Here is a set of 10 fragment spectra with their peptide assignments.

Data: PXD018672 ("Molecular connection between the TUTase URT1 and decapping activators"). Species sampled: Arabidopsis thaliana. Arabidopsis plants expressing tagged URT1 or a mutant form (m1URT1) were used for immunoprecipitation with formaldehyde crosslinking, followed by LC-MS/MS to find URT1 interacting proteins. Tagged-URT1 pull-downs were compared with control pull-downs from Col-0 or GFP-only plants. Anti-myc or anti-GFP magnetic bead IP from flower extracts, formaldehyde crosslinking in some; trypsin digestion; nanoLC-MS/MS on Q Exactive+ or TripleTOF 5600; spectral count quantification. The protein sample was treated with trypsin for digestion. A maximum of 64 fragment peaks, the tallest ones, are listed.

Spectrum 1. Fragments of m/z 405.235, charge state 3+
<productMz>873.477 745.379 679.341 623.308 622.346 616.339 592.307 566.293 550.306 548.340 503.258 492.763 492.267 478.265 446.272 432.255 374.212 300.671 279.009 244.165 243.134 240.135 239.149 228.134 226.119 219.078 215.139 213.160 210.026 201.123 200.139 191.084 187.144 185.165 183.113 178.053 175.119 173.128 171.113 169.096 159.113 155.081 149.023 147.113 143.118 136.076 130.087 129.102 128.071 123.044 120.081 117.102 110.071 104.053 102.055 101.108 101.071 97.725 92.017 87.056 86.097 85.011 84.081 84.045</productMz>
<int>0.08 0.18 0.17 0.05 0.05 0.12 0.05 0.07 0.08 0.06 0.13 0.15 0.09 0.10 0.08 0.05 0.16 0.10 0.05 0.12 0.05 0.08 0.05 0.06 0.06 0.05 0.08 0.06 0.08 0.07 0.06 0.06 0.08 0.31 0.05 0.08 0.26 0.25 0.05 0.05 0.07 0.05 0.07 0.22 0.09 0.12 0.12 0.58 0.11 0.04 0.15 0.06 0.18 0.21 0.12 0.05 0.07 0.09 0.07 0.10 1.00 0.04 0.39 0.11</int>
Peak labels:
175.119 → y1 +R
374.212 → y3 +AQ
503.258 → y4 +E
616.339 → y5 +L
745.379 → y6 +E
873.477 → y7 +K
213.160 → b2 +LV
492.267 → y8-H2O++
492.763 → y8-NH3++
185.165 → a2
84.045 → imm(E-H2O)
84.081 → imm(K-NH3)
86.097 → imm(L/I)
101.071 → imm(Q)
101.108 → imm(K)
102.055 → imm(E)
Sequences that fit:
- LVQKELEAQR: 0.99

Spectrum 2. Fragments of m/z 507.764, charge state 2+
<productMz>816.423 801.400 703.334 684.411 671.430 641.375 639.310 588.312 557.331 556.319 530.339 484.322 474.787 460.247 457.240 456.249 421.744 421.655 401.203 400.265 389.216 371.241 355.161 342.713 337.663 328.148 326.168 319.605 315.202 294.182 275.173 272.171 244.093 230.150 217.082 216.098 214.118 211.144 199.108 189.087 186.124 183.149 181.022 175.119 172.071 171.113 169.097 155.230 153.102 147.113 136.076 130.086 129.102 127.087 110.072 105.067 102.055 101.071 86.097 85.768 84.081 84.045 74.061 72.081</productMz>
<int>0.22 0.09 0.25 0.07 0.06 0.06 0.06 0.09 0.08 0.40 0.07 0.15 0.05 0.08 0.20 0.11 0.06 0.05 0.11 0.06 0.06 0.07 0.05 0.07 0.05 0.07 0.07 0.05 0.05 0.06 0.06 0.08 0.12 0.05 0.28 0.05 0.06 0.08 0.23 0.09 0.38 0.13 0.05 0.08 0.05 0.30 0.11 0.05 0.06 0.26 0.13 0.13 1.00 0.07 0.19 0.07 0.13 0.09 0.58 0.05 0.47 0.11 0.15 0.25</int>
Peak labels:
147.113 → y1 +K
275.173 → y2 +Q
389.216 → y3 +N
460.247 → y4 +A
588.312 → y5 +Q
703.334 → y6 +D
816.423 → y7 +L
457.240 → y8++ +P
199.108 → b2 +TP
129.102 → y1-H2O
130.086 → y1-NH3
294.182 → b3-H2O
74.061 → a1
171.113 → a2
639.310 → internal PLDQAN
84.045 → imm(Q-NH3)
84.081 → imm(K-NH3)
86.097 → imm(L/I)
101.071 → imm(Q)
Sequences that fit:
- TPLDQANQK: 0.99

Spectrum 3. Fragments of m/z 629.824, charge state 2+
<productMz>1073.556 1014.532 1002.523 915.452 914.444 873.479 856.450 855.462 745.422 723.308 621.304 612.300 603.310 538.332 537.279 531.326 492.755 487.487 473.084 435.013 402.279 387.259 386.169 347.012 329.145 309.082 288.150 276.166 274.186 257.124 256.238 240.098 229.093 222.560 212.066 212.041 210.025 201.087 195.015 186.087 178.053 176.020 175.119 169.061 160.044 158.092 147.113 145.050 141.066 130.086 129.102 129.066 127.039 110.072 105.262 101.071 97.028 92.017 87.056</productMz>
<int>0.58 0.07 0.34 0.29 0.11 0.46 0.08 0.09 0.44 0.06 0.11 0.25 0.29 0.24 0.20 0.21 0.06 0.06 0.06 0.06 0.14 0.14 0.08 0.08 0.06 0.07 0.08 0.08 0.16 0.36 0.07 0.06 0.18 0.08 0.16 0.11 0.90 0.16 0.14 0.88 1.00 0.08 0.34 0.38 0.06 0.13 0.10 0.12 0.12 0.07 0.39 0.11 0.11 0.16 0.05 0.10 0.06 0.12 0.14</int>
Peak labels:
175.119 → y1 +R
274.186 → y2 +V
402.279 → y3 +K
531.326 → y4 +E
745.422 → y6 +DV
873.479 → y7 +Q
1002.523 → y8 +E
1073.556 → y9 +A
537.279 → y9++
186.087 → b2 +GQ
257.124 → b3 +A
386.169 → b4 +E
855.462 → y7-H2O
856.450 → y7-NH3
492.755 → y8-H2O++
169.061 → b2-NH3
240.098 → b3-NH3
158.092 → a2
621.304 → parent-NH3++
201.087 → internal AE
329.145 → internal QAE
101.071 → imm(Q)
Sequences that fit:
- GQAEQDVEKVR: 0.99

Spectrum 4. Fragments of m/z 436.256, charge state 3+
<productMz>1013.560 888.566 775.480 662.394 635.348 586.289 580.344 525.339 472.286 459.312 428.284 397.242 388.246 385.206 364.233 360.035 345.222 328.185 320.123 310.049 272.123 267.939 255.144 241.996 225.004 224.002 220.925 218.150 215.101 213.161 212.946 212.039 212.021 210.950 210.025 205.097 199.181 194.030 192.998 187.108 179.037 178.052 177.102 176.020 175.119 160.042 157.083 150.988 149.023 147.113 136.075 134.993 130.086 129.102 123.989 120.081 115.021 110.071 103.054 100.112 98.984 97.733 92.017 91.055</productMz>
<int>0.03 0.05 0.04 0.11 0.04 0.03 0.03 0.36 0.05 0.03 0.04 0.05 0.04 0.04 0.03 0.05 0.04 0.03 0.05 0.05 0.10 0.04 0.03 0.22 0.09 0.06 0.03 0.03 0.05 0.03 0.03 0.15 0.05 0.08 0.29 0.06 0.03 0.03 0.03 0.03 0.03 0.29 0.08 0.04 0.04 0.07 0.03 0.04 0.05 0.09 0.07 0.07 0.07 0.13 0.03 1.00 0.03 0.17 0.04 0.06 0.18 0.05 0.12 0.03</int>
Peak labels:
147.113 → y1 +K
218.150 → y2 +A
428.284 → y4 +PL
525.339 → y5 +P
662.394 → y6 +H
775.480 → y7 +L
388.246 → y7++
888.566 → y8 +I
580.344 → y11++ +GDV
205.097 → b2 +FG
320.123 → b3 +D
129.102 → y1-H2O
130.086 → y1-NH3
177.102 → a2
187.108 → internal DV-CO
213.161 → internal VI
215.101 → internal DV
272.123 → internal GDV
328.185 → internal DVI
364.233 → internal ILH
385.206 → internal GDVI
110.071 → imm(H)
120.081 → imm(F)
Sequences that fit:
- FGDVILHPPLAK: 0.99

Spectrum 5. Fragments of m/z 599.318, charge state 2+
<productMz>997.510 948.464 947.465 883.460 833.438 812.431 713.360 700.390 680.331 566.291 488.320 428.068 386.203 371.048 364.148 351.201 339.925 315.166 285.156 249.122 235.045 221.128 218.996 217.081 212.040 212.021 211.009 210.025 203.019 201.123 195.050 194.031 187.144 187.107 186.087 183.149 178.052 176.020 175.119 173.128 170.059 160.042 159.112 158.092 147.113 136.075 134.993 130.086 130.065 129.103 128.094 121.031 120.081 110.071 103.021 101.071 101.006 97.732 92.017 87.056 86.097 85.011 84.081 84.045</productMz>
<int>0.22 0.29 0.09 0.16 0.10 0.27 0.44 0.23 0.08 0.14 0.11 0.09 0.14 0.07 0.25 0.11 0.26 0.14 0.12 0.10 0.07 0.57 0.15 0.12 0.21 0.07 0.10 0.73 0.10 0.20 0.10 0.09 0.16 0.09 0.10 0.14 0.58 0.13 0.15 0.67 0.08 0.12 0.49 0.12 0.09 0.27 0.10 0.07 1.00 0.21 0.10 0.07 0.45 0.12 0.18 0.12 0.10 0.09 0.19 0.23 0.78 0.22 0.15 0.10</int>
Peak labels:
147.113 → y1 +K
351.201 → y3 +FG
566.291 → y5 +SQ
713.360 → y6 +F
812.431 → y7 +V
883.460 → y8 +A
997.510 → y9 +N
201.123 → b2 +SL
315.166 → b3 +N
386.203 → b4 +A
129.103 → y1-H2O
130.086 → y1-NH3
187.107 → y2-NH3
173.128 → a2
285.156 → internal NAV
84.045 → imm(Q-NH3)
84.081 → imm(K-NH3)
86.097 → imm(L/I)
87.056 → imm(N)
101.071 → imm(Q)
120.081 → imm(F)
Sequences that fit:
- SLNAVFSQFGK: 0.99

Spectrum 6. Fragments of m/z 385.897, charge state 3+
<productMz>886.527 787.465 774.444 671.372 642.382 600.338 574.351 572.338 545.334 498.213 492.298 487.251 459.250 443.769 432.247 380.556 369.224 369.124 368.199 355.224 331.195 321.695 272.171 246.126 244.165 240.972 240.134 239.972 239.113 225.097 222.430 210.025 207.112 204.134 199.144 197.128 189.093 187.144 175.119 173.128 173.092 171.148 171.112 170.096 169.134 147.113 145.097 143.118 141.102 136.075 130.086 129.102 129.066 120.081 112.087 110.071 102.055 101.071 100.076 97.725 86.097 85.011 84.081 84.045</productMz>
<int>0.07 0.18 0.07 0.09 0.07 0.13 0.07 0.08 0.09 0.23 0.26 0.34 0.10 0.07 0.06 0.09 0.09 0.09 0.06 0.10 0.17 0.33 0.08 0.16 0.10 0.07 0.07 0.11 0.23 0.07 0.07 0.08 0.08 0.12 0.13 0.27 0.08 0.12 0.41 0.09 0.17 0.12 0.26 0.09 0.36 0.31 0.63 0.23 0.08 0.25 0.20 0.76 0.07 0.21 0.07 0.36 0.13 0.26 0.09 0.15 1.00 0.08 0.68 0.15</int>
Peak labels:
147.113 → y1 +K
204.134 → y2 +G
432.247 → y4 +VE
787.465 → y7 +VQK
886.527 → y8 +V
443.769 → y8++
492.298 → y9++ +P
173.092 → b2 +TA
129.102 → y1-H2O
130.086 → y1-NH3
671.372 → y6-NH3
145.097 → a2
84.045 → imm(E-H2O)
84.081 → imm(K-NH3)
101.071 → imm(Q)
102.055 → imm(E)
Sequences that fit:
- TAPVVQKVEGK: 0.99

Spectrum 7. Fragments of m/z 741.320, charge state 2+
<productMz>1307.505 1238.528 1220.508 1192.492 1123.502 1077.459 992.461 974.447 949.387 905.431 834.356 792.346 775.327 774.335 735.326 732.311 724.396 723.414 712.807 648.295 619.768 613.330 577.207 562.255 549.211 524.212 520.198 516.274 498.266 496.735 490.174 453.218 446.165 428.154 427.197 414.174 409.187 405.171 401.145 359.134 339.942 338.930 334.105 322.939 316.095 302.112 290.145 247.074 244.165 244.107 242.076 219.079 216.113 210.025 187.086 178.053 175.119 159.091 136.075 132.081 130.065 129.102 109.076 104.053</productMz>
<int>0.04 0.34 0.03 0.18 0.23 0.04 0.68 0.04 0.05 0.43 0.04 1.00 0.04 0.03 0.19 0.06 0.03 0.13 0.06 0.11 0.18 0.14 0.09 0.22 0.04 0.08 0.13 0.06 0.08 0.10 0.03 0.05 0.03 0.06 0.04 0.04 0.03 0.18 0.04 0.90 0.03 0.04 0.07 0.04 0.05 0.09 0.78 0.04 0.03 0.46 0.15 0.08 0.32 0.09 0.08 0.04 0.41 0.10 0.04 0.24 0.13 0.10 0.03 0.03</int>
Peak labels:
175.119 → y1 +R
290.145 → y2 +D
405.171 → y3 +D
520.198 → y4 +D
648.295 → y5 +K
735.326 → y6 +S
792.346 → y7 +G
905.431 → y8 +L
453.218 → y8++
992.461 → y9 +S
496.735 → y9++
1123.502 → y10 +M
562.255 → y10++
1238.528 → y11 +D
619.768 → y11++
712.807 → y12++ +W
244.107 → b2 +GW
359.134 → b3 +D
490.174 → b4 +M
577.207 → b5 +S
1077.459 → b10
1192.492 → b11 +D
774.335 → y7-H2O
775.327 → y7-NH3
974.447 → y9-H2O
1220.508 → y11-H2O
216.113 → a2
549.211 → a5
732.311 → parent-H2O++
219.079 → internal MS
247.074 → internal DM
302.112 → internal WD
316.095 → internal DMS-H2O
334.105 → internal DMS
104.053 → imm(M)
159.091 → imm(W)
Sequences that fit:
- GWDMSLGSKDDDR: 0.99

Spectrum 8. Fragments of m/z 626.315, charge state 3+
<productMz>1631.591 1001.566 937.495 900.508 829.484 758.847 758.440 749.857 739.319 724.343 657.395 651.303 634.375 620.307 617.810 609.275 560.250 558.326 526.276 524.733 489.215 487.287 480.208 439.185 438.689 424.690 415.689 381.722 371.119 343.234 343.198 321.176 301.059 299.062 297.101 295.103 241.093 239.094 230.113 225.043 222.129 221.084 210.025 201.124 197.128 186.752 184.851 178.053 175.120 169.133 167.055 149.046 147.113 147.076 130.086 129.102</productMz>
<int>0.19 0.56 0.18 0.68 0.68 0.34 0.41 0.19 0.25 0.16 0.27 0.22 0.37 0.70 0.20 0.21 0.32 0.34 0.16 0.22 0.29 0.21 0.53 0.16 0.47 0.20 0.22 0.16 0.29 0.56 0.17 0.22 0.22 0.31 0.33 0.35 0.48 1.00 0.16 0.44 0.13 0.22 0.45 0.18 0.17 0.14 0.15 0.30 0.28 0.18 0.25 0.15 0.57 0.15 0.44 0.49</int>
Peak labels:
147.113 → y1 +K
343.234 → y3 +PV
487.287 → y5 +GS
558.326 → y6 +A
657.395 → y7 +V
758.440 → y8 +T
829.484 → y9 +A
900.508 → y10 +A
1001.566 → y11 +T
739.319 → b7
438.689 → b8++ +H
489.215 → b9++ +T
524.733 → b10++ +A
560.250 → b11++ +A
724.343 → b15++
129.102 → y1-H2O
130.086 → y1-NH3
480.208 → b9-H2O++
651.303 → b13-H2O++
758.847 → b16-H2O++
620.307 → parent-H2O+++
169.133 → internal PV-CO
197.128 → internal PV
201.124 → internal TV
343.198 → internal AATV
Sequences that fit:
- DRDGHGTHTAATVAGSPVK: 0.99

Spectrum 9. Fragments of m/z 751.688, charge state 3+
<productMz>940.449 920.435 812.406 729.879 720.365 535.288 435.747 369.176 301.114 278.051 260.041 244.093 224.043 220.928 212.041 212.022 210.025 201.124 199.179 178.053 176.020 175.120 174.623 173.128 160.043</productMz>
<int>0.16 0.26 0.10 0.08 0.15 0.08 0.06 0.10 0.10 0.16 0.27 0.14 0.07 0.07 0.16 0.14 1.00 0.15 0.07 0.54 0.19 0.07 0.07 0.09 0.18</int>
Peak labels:
175.120 → y1 +R
535.288 → y5
720.365 → y7 +GQ
940.449 → y9 +GY
812.406 → y15++
920.435 → y17++ +SE
244.093 → b2 +QD
301.114 → b3 +G
Sequences that fit:
- QDGISESRPSQQGYGQSSVSR: 0.90

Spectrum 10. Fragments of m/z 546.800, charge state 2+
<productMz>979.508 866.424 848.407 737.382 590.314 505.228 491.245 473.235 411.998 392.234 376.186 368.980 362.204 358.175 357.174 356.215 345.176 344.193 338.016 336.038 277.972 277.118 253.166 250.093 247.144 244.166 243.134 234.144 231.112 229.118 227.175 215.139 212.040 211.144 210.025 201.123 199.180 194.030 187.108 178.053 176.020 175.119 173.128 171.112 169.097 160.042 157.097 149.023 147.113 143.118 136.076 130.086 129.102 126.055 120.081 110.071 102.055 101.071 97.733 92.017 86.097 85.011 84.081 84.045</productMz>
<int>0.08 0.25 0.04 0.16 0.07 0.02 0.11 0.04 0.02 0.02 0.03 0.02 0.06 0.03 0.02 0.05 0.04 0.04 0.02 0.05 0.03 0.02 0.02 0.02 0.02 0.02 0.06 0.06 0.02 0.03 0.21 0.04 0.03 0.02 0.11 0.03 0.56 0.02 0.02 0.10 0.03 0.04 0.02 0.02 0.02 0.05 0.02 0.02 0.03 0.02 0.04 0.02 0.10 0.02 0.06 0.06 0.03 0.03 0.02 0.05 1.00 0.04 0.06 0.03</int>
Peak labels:
147.113 → y1 +K
234.144 → y2 +S
362.204 → y3 +Q
491.245 → y4 +E
590.314 → y5 +V
737.382 → y6 +F
866.424 → y7 +E
979.508 → y8 +L
227.175 → b2 +IL
356.215 → b3 +E
129.102 → y1-H2O
130.086 → y1-NH3
344.193 → y3-H2O
345.176 → y3-NH3
473.235 → y4-H2O
848.407 → y7-H2O
199.180 → a2
201.123 → internal VE-CO
215.139 → internal LE-CO
229.118 → internal VE
243.134 → internal LE
247.144 → internal FV
277.118 → internal EF
357.174 → internal VEQ
358.175 → internal EFV-H2O
376.186 → internal EFV
505.228 → internal EFVE
84.045 → imm(E-H2O)
84.081 → imm(K-NH3)
86.097 → imm(L/I)
101.071 → imm(Q)
102.055 → imm(E)
120.081 → imm(F)
Sequences that fit:
- ILEFVEQSK: 0.99